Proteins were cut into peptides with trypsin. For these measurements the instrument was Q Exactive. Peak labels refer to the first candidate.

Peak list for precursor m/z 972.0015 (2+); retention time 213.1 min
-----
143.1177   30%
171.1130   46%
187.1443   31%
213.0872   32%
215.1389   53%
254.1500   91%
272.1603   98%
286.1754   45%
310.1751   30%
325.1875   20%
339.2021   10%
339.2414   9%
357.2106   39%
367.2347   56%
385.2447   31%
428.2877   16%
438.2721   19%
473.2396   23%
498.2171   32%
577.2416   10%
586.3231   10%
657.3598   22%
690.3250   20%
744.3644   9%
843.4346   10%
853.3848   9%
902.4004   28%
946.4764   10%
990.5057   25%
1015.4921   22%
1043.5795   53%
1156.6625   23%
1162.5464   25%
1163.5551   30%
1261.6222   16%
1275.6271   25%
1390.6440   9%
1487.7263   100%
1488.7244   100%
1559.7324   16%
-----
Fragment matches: y2 +YK 310.1751 | y3 +Y 473.2396 | y4 +L 586.3231 | y5 +A 657.3598 | y6 +W 843.4346 | y7 +F 990.5057 | y9 +GD 1162.5464 | y10 +I 1275.6271 | y12 +PD 1487.7263 | y12^2+ 744.3644 | b2 +AV 171.1130 | b3 +T 272.1603 | b4 +L 385.2447 | b3-H2O 254.1500 | b4-H2O 367.2347 | b5-H2O 438.2721 | a2 143.1177 | int. TL-CO 187.1443 | int. PD 213.0872 | int. TL 215.1389 | int. TLA 286.1754 | int. PDIGD 498.2171 | y9 isotope 1163.5551 | y12 isotope 1488.7244
Assignment: AVTLAPDIGDFWALYYK
Certainty: confident, 99%
Mods: none
Elemental formula: C95H135N19O25
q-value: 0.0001
Neutral mass: 1941.988 Da
Order taken from the database: A1-V2, P6-D7, G9-D10, Y16-K17